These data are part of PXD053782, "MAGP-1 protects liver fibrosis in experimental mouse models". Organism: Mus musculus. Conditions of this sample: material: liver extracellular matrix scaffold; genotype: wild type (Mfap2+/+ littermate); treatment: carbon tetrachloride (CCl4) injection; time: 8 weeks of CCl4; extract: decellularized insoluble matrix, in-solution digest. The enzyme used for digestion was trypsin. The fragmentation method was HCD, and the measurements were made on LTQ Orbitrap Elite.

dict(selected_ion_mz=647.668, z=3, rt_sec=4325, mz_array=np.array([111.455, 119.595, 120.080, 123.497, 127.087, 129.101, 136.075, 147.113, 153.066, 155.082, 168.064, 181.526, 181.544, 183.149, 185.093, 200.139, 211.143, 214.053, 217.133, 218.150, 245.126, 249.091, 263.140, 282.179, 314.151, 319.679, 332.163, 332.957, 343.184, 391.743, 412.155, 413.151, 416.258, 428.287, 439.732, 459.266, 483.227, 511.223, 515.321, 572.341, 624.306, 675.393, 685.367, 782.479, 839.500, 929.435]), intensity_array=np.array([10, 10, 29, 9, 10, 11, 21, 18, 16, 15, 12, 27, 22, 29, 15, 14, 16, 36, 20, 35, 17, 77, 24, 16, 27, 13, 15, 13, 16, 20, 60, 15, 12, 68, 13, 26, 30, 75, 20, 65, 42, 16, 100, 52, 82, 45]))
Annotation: 147.113 [y1] | 218.150 [y2] | 428.287 [y4] | 515.321 [y5] | 572.341 [y6] | 782.479 [y8] | 391.743 [y8^2] | 839.500 [y9] | 249.091 [b2] | 412.155 [b3] | 511.223 [b4] | 624.306 [b5] | 129.101 [y1-18] | 200.139 [y2-18] | 185.093 [b2-64] | 483.227 [a4] | 127.087 [internal-GP-28] | 155.082 [internal-GP] | 183.149 [internal-IP-28] | 211.143 [internal-IP] | 217.133 [internal-PF-28] | 245.126 [internal-PF] | 263.140 [internal-YV] | 314.151 [internal-PFS-18] | 332.163 [internal-PFS] | 120.080 [immonium F] | 136.075 [immonium Y]
Rank 1: TM[Oxidation]YVIPFSM[Oxidation]GPLGSPLAK
Posterior probability: 0.99
Calculated mass: 1939.9787 Da
Share of listed intensity explained: 68%
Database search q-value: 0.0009
Species: Mus musculus
Measured neutral mass: 1939.982 Da